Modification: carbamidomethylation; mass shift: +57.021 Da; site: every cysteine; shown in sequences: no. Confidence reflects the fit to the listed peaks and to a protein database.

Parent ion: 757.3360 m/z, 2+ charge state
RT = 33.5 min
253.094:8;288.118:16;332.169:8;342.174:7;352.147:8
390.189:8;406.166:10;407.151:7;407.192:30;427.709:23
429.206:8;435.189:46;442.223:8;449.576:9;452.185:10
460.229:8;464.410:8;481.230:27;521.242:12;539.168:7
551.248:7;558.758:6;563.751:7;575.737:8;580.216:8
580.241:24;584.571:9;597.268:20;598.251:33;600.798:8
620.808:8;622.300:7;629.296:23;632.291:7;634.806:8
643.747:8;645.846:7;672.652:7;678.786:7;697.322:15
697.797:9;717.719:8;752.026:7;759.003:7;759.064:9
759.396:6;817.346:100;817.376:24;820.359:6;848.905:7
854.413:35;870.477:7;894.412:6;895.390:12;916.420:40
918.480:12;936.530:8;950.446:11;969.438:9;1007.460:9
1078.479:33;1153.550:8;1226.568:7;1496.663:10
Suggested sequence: TGEFYVGYDGSYR (90%)
Mods: none
Formula: C69H92N16O23
Error: +3.5 ppm
Matched intensity: 38%
Source protein: TonB-dependent receptor (CCNA_00185, A0A0H3C662)
Location: 750-762
Taxon: Caulobacter vibrioides
Neutral mass: 1512.657 Da
Order not fixed by the main ion series: T1-E3, G7-Y8, D9-R13
Fragment ions: 288.12: b3, 407.19: a4, 435.19: b4, 580.24: b5-H2O, 597.27: y5, 598.25: b5, 697.32: b6, 697.80: y12-H2O(2+), 817.35: y7, 916.42: y8, 1226.57: y10

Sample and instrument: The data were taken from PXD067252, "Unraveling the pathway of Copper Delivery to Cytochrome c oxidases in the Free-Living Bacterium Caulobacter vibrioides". Organism of origin: Caulobacter vibrioides NA1000. The sample was digested using trypsin. Acquisition was done on timsTOF Pro.